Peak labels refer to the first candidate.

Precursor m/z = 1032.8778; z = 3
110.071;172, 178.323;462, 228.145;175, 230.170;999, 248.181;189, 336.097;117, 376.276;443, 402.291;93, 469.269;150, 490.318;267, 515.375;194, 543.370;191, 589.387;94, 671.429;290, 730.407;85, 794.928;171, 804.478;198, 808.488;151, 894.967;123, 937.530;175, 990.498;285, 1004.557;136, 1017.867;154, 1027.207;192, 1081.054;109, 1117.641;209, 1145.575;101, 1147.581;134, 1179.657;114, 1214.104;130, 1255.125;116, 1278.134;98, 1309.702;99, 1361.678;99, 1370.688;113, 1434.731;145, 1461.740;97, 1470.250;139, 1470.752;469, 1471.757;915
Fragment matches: y1 at 376.276, y2 at 490.318, y3 at 589.387, y5 at 804.478, y7 at 1004.557, y8 at 1117.641, y11²⁺ at 730.407, y12²⁺ at 794.928, y14²⁺ at 894.967, b2 at 543.370, b3 at 671.429, b4 at 808.488, b5 at 937.530, b5²⁺ at 469.269, b7 at 1179.657, b14²⁺ at 990.498, a1 at 402.291, a2 at 515.375, precursor-NH3³⁺ at 1027.207, internal RA at 228.145, imm H at 110.071, intact tag at 230.170
Sequence: [+229.1629]-K[+72.0211]IQHELEEAEERADIAESQVNK[+229.1629] (35%) / [+229.1629]-K[+72.0211]LQHELEEAEERADIAESQVNK[+229.1629] (35%)
These differ only by I and L, which have the same mass.

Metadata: Derived from Mus musculus. Sample details: strain: C57BL/6J; material: quadriceps muscle; extract: TiO2 phosphopeptide enrichment (acetyl-lysine flow-through); sex: female; mixed groups: young, aged, aged + Corylin, pooled reference. The digest was prepared with trypsin. The instrument used was Orbitrap Fusion Lumos.